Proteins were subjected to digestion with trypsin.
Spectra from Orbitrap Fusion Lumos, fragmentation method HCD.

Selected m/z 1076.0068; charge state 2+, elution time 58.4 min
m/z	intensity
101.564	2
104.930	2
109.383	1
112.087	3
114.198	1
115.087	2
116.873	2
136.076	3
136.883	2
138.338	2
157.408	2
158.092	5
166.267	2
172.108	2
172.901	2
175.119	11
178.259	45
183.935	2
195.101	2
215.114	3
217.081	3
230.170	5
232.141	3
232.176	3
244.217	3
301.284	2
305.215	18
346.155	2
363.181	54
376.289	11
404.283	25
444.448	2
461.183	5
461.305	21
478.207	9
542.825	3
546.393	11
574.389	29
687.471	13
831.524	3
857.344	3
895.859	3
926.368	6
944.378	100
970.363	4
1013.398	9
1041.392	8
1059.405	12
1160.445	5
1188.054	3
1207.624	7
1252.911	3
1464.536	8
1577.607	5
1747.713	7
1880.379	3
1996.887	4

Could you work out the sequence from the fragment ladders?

The 2+ precursor at m/z 1076.0068 corresponds to a neutral mass of 2149.999 Da.

y ladder, starting at 19.018 for water plus a proton, read from the C-terminus:
y1 175.119: +156.101 = R
y2 232.141: +57.022 = G
y3 363.181: +131.040 = M
y4 478.207: +115.026 = D
y(n) 857.344: +379.137 = a gap, left open
y(n) 944.378: +87.034 = S
y(n) 1059.405: +115.027 = possibly D
y(n) 1160.445: +101.040 = T
y(n) 1464.536: +304.091 = a gap, left open
y(n) 1577.607: +113.071 = L/I
y(n) 1747.713: +170.106 = a gap (could be A + V, or G + L/I, in either order)
How far from the last y ion to MH+? 403.29 = V with the terminal +304.21

b series, reading in from the N-terminus, initial value a proton (1.007):
b1 404.283: +403.276 = V with the terminal +304.21
b2 461.305: +57.022 = G
b3 574.389: +113.084 = L/I
b4 687.471: +113.082 = L/I
b6 831.524: +144.053 = a gap (could be G + S, in either order)
b(n) 1207.624: +376.100 = a gap, left open

Between the cleavages of b 831.524 and y 1160.445, by the precursor mass: 160.04 = C(+57.02)

The steps fix [TMTpro]-VGLL{144.053}C[Carbamidomethyl]T{115.027}S{379.137}DMGR, where a mass stands for residues that they leave open. I and L are not distinguished.

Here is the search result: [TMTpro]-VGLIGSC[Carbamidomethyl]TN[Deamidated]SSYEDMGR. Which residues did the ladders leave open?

Gap 144.053 -> GS (144.053)
Gap 115.027 -> N[Deamidated] (115.027)
Gap 379.137 -> SYE (379.138)
The whole peptide comes to 2149.994 Da, against 2149.999 measured.

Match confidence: 99%
Matched peaks: y1 +R at 175.119, y2 +G at 232.141, y3 +M at 363.181, y4 +D at 478.207, y7 +SYE at 857.344, y8 +S at 944.378, y9 +N[Deamidated] at 1059.405, y10 +T at 1160.445, y13 +GSC[Carbamidomethyl] at 1464.536, y14 +I at 1577.607, y16 +GL at 1747.713, b1 +[TMTpro]-V at 404.283, b2 +G at 461.305, b3 +L at 574.389, b4 +I at 687.471, b6 +GS at 831.524, b9 +C[Carbamidomethyl]TN[Deamidated] at 1207.624, y1-NH3 at 158.092, y2-NH3 at 215.114, y3-NH3 at 346.155, y4-NH3 at 461.183, y8-H2O at 926.368, y9-H2O at 1041.392, a1 at 376.289, a3 at 546.393, internal-TN[Deamidated] at 217.081, immonium R-NH3 at 112.087, immonium Y at 136.076, intact tag at 305.215